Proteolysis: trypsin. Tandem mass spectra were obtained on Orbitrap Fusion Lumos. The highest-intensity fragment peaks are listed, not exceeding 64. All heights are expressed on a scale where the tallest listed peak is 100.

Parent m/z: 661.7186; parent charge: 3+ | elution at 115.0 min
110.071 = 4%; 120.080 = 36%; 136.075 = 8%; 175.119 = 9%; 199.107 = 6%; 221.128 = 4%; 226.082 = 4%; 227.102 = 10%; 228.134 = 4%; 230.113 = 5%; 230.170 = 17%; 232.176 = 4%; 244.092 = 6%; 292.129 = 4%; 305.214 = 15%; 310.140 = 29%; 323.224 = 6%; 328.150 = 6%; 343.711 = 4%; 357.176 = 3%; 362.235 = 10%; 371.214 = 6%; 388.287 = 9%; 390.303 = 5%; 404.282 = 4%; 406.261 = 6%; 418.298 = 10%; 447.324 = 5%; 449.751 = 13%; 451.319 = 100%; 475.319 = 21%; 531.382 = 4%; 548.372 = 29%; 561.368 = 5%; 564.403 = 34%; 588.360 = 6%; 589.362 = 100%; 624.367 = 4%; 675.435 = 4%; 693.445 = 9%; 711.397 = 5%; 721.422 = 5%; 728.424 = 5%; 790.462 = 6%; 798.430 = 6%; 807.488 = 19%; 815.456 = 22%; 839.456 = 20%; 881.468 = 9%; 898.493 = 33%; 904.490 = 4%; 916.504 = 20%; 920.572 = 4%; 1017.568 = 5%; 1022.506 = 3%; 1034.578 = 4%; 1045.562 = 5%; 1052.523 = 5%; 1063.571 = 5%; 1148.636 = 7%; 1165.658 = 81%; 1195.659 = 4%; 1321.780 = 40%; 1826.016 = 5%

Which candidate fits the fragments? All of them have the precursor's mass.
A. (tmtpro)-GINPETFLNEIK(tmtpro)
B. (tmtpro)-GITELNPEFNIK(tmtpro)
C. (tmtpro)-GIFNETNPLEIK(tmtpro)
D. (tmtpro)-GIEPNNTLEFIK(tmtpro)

(tmtpro)-GINPETFLNEIK(tmtpro), candidate A. Match counts for b and y ions: 11 for A, 5 for B, 6 for C and 5 for D.

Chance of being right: 99%
Labelled peaks: 451.32 = y_1, 564.40 = y_2, 693.45 = y_3, 807.49 = y_4, 920.57 = y_5, 362.24 = b_1, 475.32 = b_2, 589.36 = b_3, 815.46 = b_5, 916.50 = b_6, 1063.57 = b_7, 675.44 = y_3-H2O, 790.46 = y_4-NH3, 798.43 = b_5-NH3, 898.49 = b_6-H2O, 1045.56 = b_7-H2O, 447.32 = a_2, 561.37 = a_3, 199.11 = int. PE-CO, 226.08 = int. NE-H2O, 227.10 = int. PE, 228.13 = int. IN, 244.09 = int. NE, 310.14 = int. PET-H2O, 328.15 = int. PET, 357.18 = int. LNE, 120.08 = imm(F), 305.21 = tag ion